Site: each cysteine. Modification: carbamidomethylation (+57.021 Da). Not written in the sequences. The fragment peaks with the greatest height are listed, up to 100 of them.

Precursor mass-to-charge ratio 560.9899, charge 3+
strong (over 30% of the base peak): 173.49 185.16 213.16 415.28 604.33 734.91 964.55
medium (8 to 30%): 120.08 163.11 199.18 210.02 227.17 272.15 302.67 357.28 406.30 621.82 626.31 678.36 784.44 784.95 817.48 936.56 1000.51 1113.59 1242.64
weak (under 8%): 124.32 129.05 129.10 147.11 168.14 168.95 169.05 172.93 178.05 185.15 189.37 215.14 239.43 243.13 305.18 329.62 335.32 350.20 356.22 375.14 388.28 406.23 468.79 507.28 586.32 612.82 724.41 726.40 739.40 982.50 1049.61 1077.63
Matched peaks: none
Ranking: no confident match

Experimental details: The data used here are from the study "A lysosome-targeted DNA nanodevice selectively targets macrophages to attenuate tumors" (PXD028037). Sample species: Mus musculus. The study asks why tumor-associated macrophages cross-present antigens poorly, linking this to hyperactive lysosomal cysteine protease activity, and tests a lysosome-targeted DNA nanodevice (E64-DNA) that inhibits these proteases in mouse tumor models. Proteomics compared whole-cell lysates of M1 and M2 bone marrow-derived macrophages and sorted M1-like and M2-like tumor-associated macrophages. Protease: trypsin. Spectra were recorded on Orbitrap Fusion Lumos using HCD fragmentation.